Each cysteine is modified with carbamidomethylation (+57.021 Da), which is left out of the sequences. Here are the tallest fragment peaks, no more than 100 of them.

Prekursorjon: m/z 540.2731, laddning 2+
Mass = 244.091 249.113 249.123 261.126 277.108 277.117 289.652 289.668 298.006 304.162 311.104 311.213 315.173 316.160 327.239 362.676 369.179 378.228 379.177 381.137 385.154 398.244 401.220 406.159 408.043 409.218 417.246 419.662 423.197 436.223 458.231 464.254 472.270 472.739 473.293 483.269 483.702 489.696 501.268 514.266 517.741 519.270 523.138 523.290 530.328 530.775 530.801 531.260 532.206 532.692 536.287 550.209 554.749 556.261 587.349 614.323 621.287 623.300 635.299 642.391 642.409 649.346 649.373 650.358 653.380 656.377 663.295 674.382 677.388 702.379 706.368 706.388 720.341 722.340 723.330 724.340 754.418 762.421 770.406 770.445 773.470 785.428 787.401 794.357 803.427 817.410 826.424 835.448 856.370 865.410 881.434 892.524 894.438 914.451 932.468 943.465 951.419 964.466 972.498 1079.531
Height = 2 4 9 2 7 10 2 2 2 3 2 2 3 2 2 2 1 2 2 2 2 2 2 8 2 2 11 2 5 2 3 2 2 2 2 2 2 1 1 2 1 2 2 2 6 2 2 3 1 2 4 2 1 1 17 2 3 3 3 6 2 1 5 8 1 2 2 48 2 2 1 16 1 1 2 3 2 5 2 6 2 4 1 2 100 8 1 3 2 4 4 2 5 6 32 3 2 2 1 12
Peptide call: FEESGIIER 99%
Modifications: none; Chemical formula: C47H74N12O17; Precursor mass error: +2.0 ppm; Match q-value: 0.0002; Species: Caulobacter vibrioides; Residues the ladder does not order: E8-R9
Matched peaks:
y7 803.427
y6 674.382
y8 932.468
y5 587.349
precursor 1079.531
y3 417.246
b2 277.117
a2 249.123
b3 406.159
y4 530.328
y8-H2O 914.451
a6 635.299
y2 304.162
precursor-H2O++ 531.260
y6-H2O 656.377
b5 550.209
b6 663.295
b5-H2O 532.206

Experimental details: Taxon: Caulobacter vibrioides NA1000. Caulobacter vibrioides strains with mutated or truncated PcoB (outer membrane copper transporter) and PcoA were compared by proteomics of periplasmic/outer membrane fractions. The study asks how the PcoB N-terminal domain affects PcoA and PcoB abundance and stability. Recorded for this sample: strain: NA1000; medium: PYE. Proteins were subjected to digestion with trypsin. Mass spectrometer used: timsTOF Pro.